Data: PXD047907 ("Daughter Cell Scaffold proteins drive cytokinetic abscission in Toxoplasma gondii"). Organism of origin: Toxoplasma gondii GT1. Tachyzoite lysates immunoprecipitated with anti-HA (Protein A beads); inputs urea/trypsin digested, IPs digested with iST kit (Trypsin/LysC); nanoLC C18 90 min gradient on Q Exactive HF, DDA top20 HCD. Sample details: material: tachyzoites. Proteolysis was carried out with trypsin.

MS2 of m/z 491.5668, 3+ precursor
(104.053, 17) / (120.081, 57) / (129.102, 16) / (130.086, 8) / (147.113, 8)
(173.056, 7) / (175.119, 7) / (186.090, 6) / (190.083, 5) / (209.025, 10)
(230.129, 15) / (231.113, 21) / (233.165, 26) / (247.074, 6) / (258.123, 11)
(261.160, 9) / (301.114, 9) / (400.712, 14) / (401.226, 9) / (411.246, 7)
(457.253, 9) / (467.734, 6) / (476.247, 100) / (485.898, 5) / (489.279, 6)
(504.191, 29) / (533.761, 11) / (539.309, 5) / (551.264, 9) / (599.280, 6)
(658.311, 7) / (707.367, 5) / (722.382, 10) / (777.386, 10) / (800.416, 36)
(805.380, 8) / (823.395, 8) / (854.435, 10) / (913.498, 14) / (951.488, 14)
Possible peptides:
- QFMDPFRPC[Carbamidomethyl]FK (99%)
Mods: carbamidomethylation on C9 | Chemical formula: C68H97N17O16S2 | Theoretical neutral mass: 1471.6741 Da | Matched intensity: 57% | Source protein: Tryptophan--tRNA ligase, cytoplasmic (TGGT1_288360, A0A125YPX8) | Position in protein: 675-685 | Order taken from the database: Q1-F2, P8-F10
Fragment assignments:
147.113 y1 +K
551.264 y4 +PC[Carbamidomethyl]F
707.367 y5 +R
854.435 y6 +F
951.488 y7 +P
476.247 y7++
533.761 y8++ +D
599.280 y9++ +M
129.102 y1-H2O
130.086 y1-NH3
467.734 y7-NH3++
258.123 b2-H2O
504.191 b4-H2O
247.074 int MD
658.311 int PFRPC[Carbamidomethyl]
805.380 int PFRPC[Carbamidomethyl]F
104.053 imm M
120.081 imm F
Apparently also in the isolation window: DGQLFLGGFQHVR (3+), giving b2 173.056, y1 175.119, b3 301.114, y3 411.246, y4 539.309, y7 800.416, y8 913.498